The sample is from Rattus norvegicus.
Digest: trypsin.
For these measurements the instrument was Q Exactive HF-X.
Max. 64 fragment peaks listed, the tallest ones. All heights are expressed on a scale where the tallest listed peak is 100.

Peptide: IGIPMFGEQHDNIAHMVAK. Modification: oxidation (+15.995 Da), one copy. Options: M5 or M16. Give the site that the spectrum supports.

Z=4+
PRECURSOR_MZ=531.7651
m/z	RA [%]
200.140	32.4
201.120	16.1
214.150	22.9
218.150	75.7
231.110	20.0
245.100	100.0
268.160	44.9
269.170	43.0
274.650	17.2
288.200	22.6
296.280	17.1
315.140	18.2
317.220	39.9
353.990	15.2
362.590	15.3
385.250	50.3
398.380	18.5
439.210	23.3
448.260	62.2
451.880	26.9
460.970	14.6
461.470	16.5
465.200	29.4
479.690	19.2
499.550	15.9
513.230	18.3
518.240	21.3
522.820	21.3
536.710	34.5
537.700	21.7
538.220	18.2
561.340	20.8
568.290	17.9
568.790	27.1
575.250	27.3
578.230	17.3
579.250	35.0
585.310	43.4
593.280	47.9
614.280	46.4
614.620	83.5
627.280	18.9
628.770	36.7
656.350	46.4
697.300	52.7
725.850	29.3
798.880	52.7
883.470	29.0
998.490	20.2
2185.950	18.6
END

Take y4 at 448.260, y6 at 656.350 and y14^2 at 798.880: this evidence fits M5 and not M16. IGIPM[Oxidation]FGEQHDNIAHMVAK, with M5 as the site.

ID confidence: fairly high, 90%
Other possibilities: IGIP[Oxidation]MFGEQHDNIAHMVAK (very low, 10%)
Peak assignments for the leading candidate:
* 200.14 = y2-H2O
* 201.12 = y2-NH3
* 218.15 = y2
* 317.22 = y3
* 439.21 = int. AHMV
* 448.26 = y4
* 568.29 = y10^2
* 585.31 = y5
* 614.28 = y16^3
* 614.62 = y16^3 13C
* 656.35 = y6
* 725.85 = b13-H2O^2
* 798.88 = y14^2
* 883.47 = y8
* 998.49 = y9